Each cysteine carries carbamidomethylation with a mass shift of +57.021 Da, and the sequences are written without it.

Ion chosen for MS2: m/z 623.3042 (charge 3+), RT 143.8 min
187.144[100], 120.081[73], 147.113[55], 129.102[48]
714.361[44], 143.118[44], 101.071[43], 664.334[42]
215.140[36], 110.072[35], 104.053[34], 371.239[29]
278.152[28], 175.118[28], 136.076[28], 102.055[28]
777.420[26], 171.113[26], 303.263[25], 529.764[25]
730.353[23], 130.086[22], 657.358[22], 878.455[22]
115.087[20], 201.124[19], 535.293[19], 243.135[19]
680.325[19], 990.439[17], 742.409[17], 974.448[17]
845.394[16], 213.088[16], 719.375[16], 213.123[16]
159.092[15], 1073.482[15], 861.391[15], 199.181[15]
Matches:
* TIRPMDM[Oxidation]ETIEASVMK, 0.75
* TIRPM[Oxidation]DMETIEASVMK, 0.20
From protein: Pyruvate dehydrogenase E1 component subunit beta, mitochondrial (PDHB, P11177); Residues: 270-285; Taxon: Homo sapiens; Observed mass: 1866.891 Da
Labelled peaks under the best match: 187.14: a2, 147.11: y1, 129.10: y1-H2O, 714.36: b6, 664.33: y6, 215.14: b2, 104.05: imm M, 371.24: b3, 278.15: y2, 102.06: imm E, 777.42: y7, 130.09: y1-NH3, 878.46: y8, 535.29: y5, 243.14: internal IE, 990.44: b8, 1073.48: b9-H2O, 861.39: b7

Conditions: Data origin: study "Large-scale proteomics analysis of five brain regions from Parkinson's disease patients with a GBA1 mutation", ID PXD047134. Origin (species): Homo sapiens. Recorded for this sample: material: brain tissue; clinical group: control. Cleavage enzyme: trypsin. Mass spectrometer Q Exactive HF, fragmentation HCD.